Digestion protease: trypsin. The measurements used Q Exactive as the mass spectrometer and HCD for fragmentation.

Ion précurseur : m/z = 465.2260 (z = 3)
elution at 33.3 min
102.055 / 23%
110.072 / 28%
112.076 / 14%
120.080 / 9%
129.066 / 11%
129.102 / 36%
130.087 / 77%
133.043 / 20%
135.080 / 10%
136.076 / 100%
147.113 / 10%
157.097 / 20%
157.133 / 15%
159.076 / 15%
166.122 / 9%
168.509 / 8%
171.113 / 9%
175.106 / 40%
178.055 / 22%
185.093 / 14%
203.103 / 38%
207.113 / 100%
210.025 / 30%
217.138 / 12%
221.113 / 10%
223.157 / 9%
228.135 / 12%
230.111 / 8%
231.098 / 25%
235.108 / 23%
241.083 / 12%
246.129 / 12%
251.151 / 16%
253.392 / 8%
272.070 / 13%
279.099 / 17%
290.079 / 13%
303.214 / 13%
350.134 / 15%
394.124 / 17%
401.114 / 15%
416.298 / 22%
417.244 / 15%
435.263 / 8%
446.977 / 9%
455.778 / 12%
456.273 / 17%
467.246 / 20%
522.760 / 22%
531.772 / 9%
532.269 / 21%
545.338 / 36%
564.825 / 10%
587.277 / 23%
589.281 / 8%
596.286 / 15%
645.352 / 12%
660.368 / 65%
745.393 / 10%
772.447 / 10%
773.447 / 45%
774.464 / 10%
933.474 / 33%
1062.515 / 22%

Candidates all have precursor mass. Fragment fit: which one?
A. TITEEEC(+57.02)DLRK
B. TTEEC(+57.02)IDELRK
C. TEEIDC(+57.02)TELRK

The answer is B, TTEEC(+57.02)IDELRK. Match counts for b and y ions: 3 for A, 12 for B and 5 for C.

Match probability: 99%
Fragment matches: 130.09 = y1-NH3; 660.37 = y5; 773.45 = y6; 175.11 = a2; 203.10 = b2; 545.34 = y4; 129.10 = y1-H2O; 933.47 = y7; 102.06 = imm(E); 587.28 = y9-H2O²⁺; 416.30 = y3; 1062.52 = y8; 522.76 = y8-H2O²⁺; 133.04 = imm(C(cam)); 467.25 = y7²⁺; 596.29 = y9²⁺; 185.09 = b2-H2O; 303.21 = y2; 147.11 = y1; 531.77 = y8²⁺